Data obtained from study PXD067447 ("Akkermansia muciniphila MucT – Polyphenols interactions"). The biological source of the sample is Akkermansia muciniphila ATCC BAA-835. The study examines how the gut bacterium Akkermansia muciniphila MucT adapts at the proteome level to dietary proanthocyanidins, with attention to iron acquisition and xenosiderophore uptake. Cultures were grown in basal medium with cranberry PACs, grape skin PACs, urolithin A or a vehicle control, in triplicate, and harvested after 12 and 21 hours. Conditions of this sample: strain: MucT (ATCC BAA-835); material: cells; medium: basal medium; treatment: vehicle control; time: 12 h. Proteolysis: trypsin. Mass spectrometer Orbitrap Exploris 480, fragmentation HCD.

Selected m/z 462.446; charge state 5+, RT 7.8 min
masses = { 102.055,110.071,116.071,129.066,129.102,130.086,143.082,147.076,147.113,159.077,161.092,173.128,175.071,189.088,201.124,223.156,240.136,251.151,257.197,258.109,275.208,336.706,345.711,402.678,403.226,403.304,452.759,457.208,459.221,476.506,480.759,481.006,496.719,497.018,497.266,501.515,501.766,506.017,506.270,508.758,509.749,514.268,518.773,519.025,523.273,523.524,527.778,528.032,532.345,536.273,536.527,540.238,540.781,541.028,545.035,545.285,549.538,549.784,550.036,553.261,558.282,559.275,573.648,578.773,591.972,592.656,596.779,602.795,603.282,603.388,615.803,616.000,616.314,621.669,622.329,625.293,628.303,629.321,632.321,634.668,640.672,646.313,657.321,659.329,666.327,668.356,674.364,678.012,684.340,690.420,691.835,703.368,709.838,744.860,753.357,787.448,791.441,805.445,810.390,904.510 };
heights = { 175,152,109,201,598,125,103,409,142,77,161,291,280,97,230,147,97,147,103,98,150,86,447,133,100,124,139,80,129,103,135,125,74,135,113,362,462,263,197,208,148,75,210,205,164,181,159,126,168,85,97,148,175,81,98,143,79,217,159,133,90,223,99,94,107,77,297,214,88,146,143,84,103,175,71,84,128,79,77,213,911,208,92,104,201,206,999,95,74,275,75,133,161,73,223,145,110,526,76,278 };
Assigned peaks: [(674.36, "y19^3"), (640.67, "y18^3"), (129.10, "y1-H2O"), (805.45, "y7"), (345.71, "y6^2"), (596.78, "b12^2"), (173.13, "a2"), (904.51, "y8"), (690.42, "y6"), (201.12, "b2"), (102.06, "E immonium"), (621.67, "y17^3"), (532.35, "y4"), (110.07, "H immonium"), (275.21, "y2"), (603.39, "y5"), (147.11, "y1"), (452.76, "y8^2"), (703.37, "y20^3"), (130.09, "y1-NH3"), (403.30, "y3"), (791.44, "y14^2"), (257.20, "y2-H2O"), (403.23, "y7^2"), (573.65, "y15^3"), (336.71, "y6-H2O^2"), (592.66, "y16^3")]
Suggested sequence: ISSTGSGHHRGDLVVDSAEKKK
Match confidence: secure, 99%
Not ruled out: none close
PTMs: none
Molecular formula: C96H162N32O34
Calculated monoisotopic mass: 2307.1931 Da
Backbone bonds with an ion: 16 of 21
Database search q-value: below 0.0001
From protein: DNA-directed RNA polymerase subunit beta (rpoB, B2UQY2)
Residues the ladder does not order: I1-S2, H9-D12, L13-V14